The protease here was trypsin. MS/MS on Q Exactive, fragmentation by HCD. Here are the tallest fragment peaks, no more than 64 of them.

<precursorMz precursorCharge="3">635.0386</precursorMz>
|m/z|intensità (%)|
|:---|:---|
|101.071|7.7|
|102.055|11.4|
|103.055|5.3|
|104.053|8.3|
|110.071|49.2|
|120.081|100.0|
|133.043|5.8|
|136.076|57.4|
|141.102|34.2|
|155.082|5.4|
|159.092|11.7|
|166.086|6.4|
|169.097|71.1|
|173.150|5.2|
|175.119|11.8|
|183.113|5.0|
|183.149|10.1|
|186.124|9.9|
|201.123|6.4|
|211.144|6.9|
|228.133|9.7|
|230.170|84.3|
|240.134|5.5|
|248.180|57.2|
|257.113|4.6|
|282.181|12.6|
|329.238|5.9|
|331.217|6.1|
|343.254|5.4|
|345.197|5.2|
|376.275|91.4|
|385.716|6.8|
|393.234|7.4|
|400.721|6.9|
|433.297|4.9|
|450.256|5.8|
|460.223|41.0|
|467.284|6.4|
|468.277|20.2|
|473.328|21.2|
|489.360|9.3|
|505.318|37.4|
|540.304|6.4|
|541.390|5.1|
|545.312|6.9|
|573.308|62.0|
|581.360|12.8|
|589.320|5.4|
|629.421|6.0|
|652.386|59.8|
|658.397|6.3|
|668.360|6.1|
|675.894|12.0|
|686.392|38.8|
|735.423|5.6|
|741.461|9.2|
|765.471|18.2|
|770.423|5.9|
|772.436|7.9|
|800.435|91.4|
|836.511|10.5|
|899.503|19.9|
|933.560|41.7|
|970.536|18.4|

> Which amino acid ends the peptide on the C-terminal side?
Lysine, i.e. K.

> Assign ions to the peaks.
376.28 (y1 +K[TMT6plex]), 505.32 (y2 +E), 652.39 (y3 +F), 765.47 (y4 +I), 836.51 (y5 +A), 933.56 (y6 +P), 467.28 (y6++), 345.20 (b1 +[TMT6plex]-D), 460.22 (b2 +D), 573.31 (b3 +I), 686.39 (b4 +I), 800.44 (b5 +N), 899.50 (b6 +V), 970.54 (b7 +A), 545.31 (a3), 658.40 (a4), 772.44 (a5), 141.10 (internal AP-CO), 169.10 (internal AP), 228.13 (internal IN), 240.13 (internal APA), 282.18 (internal PAI), 102.06 (imm E), 120.08 (imm F), 230.17 (cleaved tag)

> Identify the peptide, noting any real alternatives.
[TMT6plex]-DDIINVAPAIFEK[TMT6plex] (99%)